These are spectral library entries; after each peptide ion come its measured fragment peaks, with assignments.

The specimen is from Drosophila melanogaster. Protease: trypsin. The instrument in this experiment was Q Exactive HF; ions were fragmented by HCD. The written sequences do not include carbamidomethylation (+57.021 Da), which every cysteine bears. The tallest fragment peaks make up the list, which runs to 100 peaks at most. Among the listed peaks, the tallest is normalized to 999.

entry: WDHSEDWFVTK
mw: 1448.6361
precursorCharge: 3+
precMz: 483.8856
mz: [159.092,120.081,248.161,170.060,302.196,147.113,129.102,130.065,220.151,132.081,130.086,494.296,652.437,347.229,753.255,401.263,110.072,253.094,770.273,230.150,102.092,225.098,197.128,506.337,219.149,638.225,220.177,199.180,469.168,201.123,234.125,939.324,680.379,326.721,215.139,555.390,187.144,751.510,247.143,169.133,752.266,704.394,591.299,911.328,394.151,456.170,302.116,173.129,136.076,584.198,126.218,102.056,795.402,439.170,142.122,655.245,130.075,377.129,422.147,1011.481,720.405,187.088,236.065,200.162,612.802,119.898,407.261,130.077,329.218,204.134,156.077,691.002,232.114,1249.877,506.257,212.136,159.107,152.107]
relInt: [999,794,681,649,450,442,379,365,364,354,332,303,286,275,259,230,209,177,147,146,133,126,120,114,102,101,60,58,58,57,57,56,54,54,53,52,51,51,49,49,47,46,45,43,43,42,42,42,41,41,39,38,38,35,35,35,35,35,34,34,34,32,32,32,31,28,28,28,27,27,26,26,25,25,25,24,23,20]
ion: ["immonium W","immonium F","y2",null,null,"y1","y1-H2O",null,null,null,"y1-NH3","y4",null,"y3",null,null,"immonium H","int DH","b6","y2-H2O",null,"int HS",null,null,"int FV-CO",null,null,null,"int DHSE","int VT",null,null,"y5",null,null,null,null,null,"int FV",null,"b6-H2O",null,null,null,null,null,"b2","int VT-CO",null,null,null,"immonium E","y6","b3",null,"b5",null,null,null,"y8",null,null,null,null,null,null,null,null,"y3-H2O",null,null,null,null,null,null,null,null,null]
Posterior probability: 99%